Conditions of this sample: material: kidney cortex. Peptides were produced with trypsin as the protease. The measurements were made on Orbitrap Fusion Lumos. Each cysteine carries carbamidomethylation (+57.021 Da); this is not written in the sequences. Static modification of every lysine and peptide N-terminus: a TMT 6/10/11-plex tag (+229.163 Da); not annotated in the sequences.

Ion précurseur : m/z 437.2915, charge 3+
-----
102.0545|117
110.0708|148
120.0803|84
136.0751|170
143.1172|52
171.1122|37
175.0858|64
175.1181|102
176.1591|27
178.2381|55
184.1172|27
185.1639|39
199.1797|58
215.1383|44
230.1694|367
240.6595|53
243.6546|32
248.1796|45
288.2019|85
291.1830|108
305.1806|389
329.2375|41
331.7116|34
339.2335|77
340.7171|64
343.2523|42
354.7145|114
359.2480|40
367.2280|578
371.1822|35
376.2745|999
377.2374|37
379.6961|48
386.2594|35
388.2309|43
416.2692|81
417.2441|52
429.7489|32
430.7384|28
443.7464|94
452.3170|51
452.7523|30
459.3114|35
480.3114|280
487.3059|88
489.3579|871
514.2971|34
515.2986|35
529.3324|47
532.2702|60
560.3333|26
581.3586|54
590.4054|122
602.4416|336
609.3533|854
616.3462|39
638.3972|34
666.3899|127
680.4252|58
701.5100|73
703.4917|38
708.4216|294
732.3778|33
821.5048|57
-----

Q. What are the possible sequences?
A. HLEVLIK 95%

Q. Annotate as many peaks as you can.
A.
y(1)	376.27
y(2)	489.36
y(3)	602.44
y(4)	701.51
b(1)	367.23
b(1)^2	184.12
b(2)	480.31
b(2)^2	240.66
b(3)	609.35
b(3)^2	305.18
b(4)	708.42
b(4)^2	354.71
b(5)	821.50
y(1)-NH3	359.25
a(1)	339.23
a(2)	452.32
a(3)	581.36
a(4)	680.43
imm E	102.05
imm H	110.07
tag ion	230.17

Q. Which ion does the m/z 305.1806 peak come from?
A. The ion observed at m/z 305.1806 is b(3)^2. It represents the first 3 residues (HLE), charge 2+.

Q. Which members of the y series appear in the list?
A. y1, y2, y3 and y4.

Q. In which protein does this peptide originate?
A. Sterol carrier protein 2 (SCP2, A0ABI7ZBT2), residues 161 to 167.

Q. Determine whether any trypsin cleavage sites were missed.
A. No, none.